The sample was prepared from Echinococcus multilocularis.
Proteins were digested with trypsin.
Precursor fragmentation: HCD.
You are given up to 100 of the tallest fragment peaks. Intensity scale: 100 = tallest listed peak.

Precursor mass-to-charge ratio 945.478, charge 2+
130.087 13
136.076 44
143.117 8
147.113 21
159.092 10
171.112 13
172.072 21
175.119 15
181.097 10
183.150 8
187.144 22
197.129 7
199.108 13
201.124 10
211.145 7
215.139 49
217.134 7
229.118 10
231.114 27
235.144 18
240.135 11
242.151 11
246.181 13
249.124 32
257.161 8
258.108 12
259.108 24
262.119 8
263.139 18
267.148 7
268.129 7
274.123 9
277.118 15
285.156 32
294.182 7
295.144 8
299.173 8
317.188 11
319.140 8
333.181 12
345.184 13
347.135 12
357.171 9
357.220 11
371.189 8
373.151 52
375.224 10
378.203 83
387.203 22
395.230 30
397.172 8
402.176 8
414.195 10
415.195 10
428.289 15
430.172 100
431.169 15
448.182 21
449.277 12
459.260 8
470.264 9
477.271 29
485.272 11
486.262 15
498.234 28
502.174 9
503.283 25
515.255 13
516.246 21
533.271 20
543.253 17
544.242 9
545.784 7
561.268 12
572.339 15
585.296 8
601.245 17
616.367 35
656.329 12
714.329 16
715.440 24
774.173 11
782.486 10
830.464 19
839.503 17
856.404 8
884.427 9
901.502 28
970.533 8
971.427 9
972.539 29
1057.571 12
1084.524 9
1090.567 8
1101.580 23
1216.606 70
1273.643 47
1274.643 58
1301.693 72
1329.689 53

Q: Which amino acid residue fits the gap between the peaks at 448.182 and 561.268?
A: Measured gap 113.086 versus residue mass 113.084: a match to leucine or isoleucine (L/I).

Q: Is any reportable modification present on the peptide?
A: No.

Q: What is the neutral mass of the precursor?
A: Using (m/z − 1.00728) × 2, the mass is 1888.941 Da.

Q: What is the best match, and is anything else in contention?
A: EFNGLIDEAADVLQEVK, 0.99

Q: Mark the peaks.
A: y1 = 147.113 | y2 = 246.181 | y3 = 375.224 | y4 = 503.283 | y5 = 616.367 | y6 = 715.440 | y7 = 830.464 | y8 = 901.502 | y9 = 972.539 | y10 = 1101.580 | y11 = 1216.606 | y12 = 1329.689 | b2 = 277.118 | b4 = 448.182 | b5 = 561.268 | y1-NH3 = 130.087 | y4-H2O = 485.272 | b2-H2O = 259.108 | b3-H2O = 373.151 | b4-H2O = 430.172 | b5-H2O = 543.253 | b5-NH3 = 544.242 | a2 = 249.124 | a5 = 533.271 | int. AAD = 258.108 | int. NGL = 285.156 | int. FNG = 319.140 | int. VLQE = 470.264
Probable second peptide in the scan: TLYVIPFSMGPIGSPLAK (2+, m/z 946.02): b2 = 215.139 | b3 = 378.203 | y4 = 428.289 | b4 = 477.271 | y6 = 572.339 | y9 = 839.503 | y10 = 970.533 | y11 = 1057.571 | y13 = 1301.693